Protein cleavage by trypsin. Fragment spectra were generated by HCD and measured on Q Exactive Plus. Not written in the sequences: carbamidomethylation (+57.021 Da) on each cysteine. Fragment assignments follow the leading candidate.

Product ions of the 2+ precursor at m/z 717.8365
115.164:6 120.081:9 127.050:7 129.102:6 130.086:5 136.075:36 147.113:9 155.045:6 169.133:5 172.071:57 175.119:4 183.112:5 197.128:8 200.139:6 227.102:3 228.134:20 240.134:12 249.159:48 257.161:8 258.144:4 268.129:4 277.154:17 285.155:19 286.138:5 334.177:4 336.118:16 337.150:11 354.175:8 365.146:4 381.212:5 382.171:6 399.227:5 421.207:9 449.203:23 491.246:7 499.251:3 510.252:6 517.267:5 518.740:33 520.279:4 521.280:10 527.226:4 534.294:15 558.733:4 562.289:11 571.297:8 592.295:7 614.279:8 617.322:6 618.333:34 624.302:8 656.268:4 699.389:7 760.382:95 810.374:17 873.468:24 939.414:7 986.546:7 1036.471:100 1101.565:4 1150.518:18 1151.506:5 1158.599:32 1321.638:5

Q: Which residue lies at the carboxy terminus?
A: Residue: lysine (K).

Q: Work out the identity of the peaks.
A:
1036.471	y8
172.071	b2
518.740	y8++
285.155	b3
1150.518	y9
810.374	y6
277.154	y2-NH3
120.081	imm(F)
147.113	y1
257.161	a3
624.302	y5
939.414	y7
129.102	y1-H2O
510.252	y4
155.045	b2-NH3
382.171	b4-NH3
381.212	y3
130.086	y1-NH3
656.268	internal PEWNE
527.226	internal NPEW
268.129	b3-NH3

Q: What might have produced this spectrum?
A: GNLNPEWNESFK
ID confidence: confident, 99%

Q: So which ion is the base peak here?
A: mz=1036.471; ion=y8; description=the last 8 residues (PEWNESFK), charge 1+

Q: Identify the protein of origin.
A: Plant synaptotagmin (AXG93_4510s1180, A0A176WG74), residues 304 to 315; it is shared, with other genes numbering 1.

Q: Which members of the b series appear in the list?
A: b2 and b3.